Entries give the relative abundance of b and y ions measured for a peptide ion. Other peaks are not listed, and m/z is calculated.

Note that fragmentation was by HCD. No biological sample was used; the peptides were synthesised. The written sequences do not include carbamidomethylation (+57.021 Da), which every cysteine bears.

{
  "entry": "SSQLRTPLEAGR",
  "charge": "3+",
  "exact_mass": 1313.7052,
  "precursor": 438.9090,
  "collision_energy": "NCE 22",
  "ms2": [[175.071, 18, "b_2+"], [175.119, 1, "y_1+"], [216.614, 1, "y_4++"], [232.140, 3, "y_2+"], [286.661, 2, "b_5++"], [303.130, 3, "b_3+"], [303.178, 13, "y_3+"], [321.682, 10, "y_6++"], [337.185, 4, "b_6++"], [372.206, 2, "y_7++"], [385.711, 6, "b_7++"], [416.214, 2, "b_4+"], [432.220, 30, "y_4+"], [442.253, 6, "b_8++"], [450.257, 22, "y_8++"], [506.799, 65, "y_9++"], [542.293, 1, "b_10++"], [545.304, 7, "y_5+"], [570.828, 100, "y_10++"], [572.315, 3, "b_5+"], [614.344, 17, "y_11++"], [642.357, 8, "y_6+"], [673.363, 8, "b_6+"], [743.405, 2, "y_7+"], [883.500, 2, "b_8+"], [1012.542, 1, "b_9+"]]
}

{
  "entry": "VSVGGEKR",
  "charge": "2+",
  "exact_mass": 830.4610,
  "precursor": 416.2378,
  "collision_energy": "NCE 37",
  "ms2": [[175.119, 39, "y_1+"], [187.108, 21, "b_2+"], [273.653, 17, "y_5++"], [303.214, 32, "y_2+"], [323.188, 9, "y_6++"], [366.704, 5, "y_7++"], [489.278, 10, "y_4+"], [546.299, 100, "y_5+"], [645.368, 36, "y_6+"], [732.400, 49, "y_7+"]]
}

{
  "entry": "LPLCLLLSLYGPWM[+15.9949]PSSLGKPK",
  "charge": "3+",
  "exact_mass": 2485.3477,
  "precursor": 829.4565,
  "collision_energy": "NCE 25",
  "ms2": [[147.113, 2, "y_1+"], [211.144, 16, "b_2+"], [244.166, 26, "y_2+"], [324.228, 6, "b_3+"], [372.261, 2, "y_3+"], [407.245, 18, "y_8++"], [429.282, 7, "y_4+"], [480.763, 8, "y_9++"], [484.259, 9, "b_4+"], [542.366, 2, "y_5+"], [597.343, 16, "b_5+"], [622.329, 59, "y_11++"], [629.398, 4, "y_6+"], [650.840, 55, "y_12++"], [710.427, 22, "b_6+"], [716.430, 3, "y_7+"], [732.371, 21, "y_13++"], [788.913, 9, "y_14++"], [813.483, 100, "y_8+"], [823.511, 16, "b_7+"], [832.429, 19, "y_15++"], [888.971, 11, "y_16++"], [910.543, 13, "b_8+"], [945.513, 11, "y_17++"], [960.518, 16, "y_9+"], [1002.055, 11, "y_18++"], [1023.627, 15, "b_9+"], [1082.071, 15, "y_19++"], [1138.613, 12, "y_20++"], [1146.598, 5, "y_10+"], [1186.690, 15, "b_10+"], [1187.139, 3, "y_21++"], [1300.672, 14, "y_12+"]]
}

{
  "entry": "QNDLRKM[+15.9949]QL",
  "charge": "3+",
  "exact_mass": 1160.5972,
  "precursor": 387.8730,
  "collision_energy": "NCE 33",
  "ms2": [[132.102, 100, "y_1+"], [346.200, 48, "y_5++"], [402.742, 26, "y_6++"], [451.729, 79, "b_7++"], [460.255, 49, "y_7++"], [515.759, 24, "b_8++"], [517.277, 26, "y_8++"], [627.321, 35, "b_5+"], [691.392, 12, "y_5+"]]
}

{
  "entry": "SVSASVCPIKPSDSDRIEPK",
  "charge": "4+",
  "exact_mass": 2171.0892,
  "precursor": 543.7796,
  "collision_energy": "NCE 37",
  "ms2": [[147.113, 16, "y_1+"], [187.108, 94, "b_2+"], [244.166, 96, "y_2+"], [274.140, 9, "b_3+"], [321.700, 2, "y_5++"], [345.177, 11, "b_4+"], [422.730, 15, "y_7++"], [486.292, 1, "y_4+"], [494.603, 8, "y_13+++"], [523.759, 2, "y_9++"], [547.947, 20, "y_14+++"], [572.286, 30, "y_10++"], [580.970, 2, "y_15+++"], [609.980, 9, "y_16+++"], [633.660, 3, "y_17+++"], [636.333, 41, "y_11++"], [642.393, 10, "y_5+"], [662.670, 3, "y_18+++"], [692.875, 4, "y_12++"], [741.402, 56, "y_13++"], [821.417, 38, "y_14++"], [844.452, 13, "y_7+"], [870.951, 6, "y_15++"], [914.467, 15, "y_16++"], [949.986, 2, "y_17++"], [959.479, 3, "y_8+"], [1046.511, 7, "y_9+"], [1143.564, 100, "y_10+"], [1271.659, 14, "y_11+"], [1384.743, 3, "y_12+"], [1481.796, 6, "y_13+"]]
}